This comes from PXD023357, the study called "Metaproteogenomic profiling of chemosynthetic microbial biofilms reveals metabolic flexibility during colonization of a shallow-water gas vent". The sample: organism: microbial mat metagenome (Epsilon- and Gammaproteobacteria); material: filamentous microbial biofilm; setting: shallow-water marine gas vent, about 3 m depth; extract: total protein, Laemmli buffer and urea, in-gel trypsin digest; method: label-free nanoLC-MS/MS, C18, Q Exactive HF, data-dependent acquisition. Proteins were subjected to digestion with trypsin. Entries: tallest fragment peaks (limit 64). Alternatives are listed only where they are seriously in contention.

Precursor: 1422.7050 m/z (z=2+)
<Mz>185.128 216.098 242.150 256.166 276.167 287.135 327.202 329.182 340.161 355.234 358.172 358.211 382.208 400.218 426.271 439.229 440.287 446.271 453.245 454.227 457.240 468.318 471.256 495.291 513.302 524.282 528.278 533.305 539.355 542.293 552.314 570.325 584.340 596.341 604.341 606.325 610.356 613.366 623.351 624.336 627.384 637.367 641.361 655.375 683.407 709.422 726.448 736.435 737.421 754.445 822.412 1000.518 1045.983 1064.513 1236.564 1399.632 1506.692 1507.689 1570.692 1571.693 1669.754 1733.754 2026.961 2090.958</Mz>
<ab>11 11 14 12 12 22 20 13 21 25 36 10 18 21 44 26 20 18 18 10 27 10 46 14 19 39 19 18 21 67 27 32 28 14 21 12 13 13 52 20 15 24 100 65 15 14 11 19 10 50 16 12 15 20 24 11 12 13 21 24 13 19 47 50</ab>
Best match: LAISQAAVPFIYGNYGDQNAM(+15.99)ASGITR
Certainty: high
Mods: oxidation on M21; Formula: C125H194N34O40S; Calculated monoisotopic mass: 2843.3912 Da; Error: +1.5 ppm; Cleavages seen: 15 of 26; Observed mass: 2843.395 Da; Residues the ladder does not order: L1-A2, I3-Q5, P9-I11, G13-N14, G16-D17, Q18-N19, A20-M21, G24-I25, T26-R27
Fragment annotation:
276.17 y2
446.27 y4
533.31 y5
604.34 y6
822.41 y8
1064.51 y10
1236.56 y12
1399.63 y13
1570.69 y15
1733.75 y16
2090.96 y19
1045.98 y19++
185.13 b2
513.30 b5
584.34 b6
655.38 b7
754.45 b8
1000.52 y10-CH4SO
1506.69 y15-CH4SO
1669.75 y16-CH4SO
2026.96 y19-CH4SO
495.29 b5-H2O
637.37 b7-H2O
736.44 b8-H2O
737.42 b8-NH3
627.38 a7
726.45 a8
216.10 int. ASG
242.15 int. AAV
287.14 int. SQA
329.18 int. ISQ
358.17 int. SQAA
358.21 int. PFI
400.22 int. AISQ
1507.69 y15-CH4SO M+1
1571.69 y15 M+1